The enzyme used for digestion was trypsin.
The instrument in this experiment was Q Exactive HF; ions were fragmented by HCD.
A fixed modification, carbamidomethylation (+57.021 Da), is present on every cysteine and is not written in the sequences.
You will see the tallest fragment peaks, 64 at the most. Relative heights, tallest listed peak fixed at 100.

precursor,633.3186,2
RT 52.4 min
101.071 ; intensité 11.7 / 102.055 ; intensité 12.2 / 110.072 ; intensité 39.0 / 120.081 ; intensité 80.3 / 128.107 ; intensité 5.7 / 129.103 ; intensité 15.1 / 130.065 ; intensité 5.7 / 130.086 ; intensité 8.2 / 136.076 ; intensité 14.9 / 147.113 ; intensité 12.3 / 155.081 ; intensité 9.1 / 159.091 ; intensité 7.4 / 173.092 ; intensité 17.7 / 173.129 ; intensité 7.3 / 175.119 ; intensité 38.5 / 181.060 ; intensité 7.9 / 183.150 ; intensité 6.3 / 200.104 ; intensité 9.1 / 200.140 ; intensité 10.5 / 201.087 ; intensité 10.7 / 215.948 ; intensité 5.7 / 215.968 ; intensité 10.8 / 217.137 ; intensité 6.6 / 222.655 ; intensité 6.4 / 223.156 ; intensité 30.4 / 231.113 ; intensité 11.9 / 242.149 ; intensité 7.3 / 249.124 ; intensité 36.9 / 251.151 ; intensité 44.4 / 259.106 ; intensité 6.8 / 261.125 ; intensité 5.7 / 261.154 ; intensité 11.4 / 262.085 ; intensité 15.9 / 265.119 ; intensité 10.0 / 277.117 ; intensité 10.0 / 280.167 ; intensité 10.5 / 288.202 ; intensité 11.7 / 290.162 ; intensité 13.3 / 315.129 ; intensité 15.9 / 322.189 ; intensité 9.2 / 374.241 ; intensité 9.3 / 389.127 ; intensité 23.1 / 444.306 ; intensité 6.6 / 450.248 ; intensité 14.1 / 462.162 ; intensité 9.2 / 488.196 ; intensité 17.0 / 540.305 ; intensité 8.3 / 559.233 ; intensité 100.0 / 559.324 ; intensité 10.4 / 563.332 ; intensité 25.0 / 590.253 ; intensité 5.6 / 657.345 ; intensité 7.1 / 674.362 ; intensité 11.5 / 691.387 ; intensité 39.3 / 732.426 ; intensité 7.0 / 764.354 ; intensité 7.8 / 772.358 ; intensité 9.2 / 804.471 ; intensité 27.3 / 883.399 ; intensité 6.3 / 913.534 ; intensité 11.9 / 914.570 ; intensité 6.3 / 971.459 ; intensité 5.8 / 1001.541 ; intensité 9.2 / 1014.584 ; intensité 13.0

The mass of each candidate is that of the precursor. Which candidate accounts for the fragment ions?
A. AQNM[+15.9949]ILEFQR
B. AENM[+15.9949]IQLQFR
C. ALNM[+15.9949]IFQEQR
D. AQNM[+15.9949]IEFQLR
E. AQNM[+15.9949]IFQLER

The peptide is AENM[+15.9949]IQLQFR (B). Counting the matched b and y ions gives 3 for A, 9 for B, 1 for C, 4 for D and 2 for E.

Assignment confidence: very high
Peak labels: 101.071 imm(Q) | 102.055 imm(E) | 120.081 imm(F) | 173.092 a2 | 175.119 y1 | 201.087 b2 | 315.129 b3 | 322.189 y2 | 450.248 y3 | 462.162 b4 | 563.332 y4 | 674.362 y5-NH3 | 691.387 y5 | 804.471 y6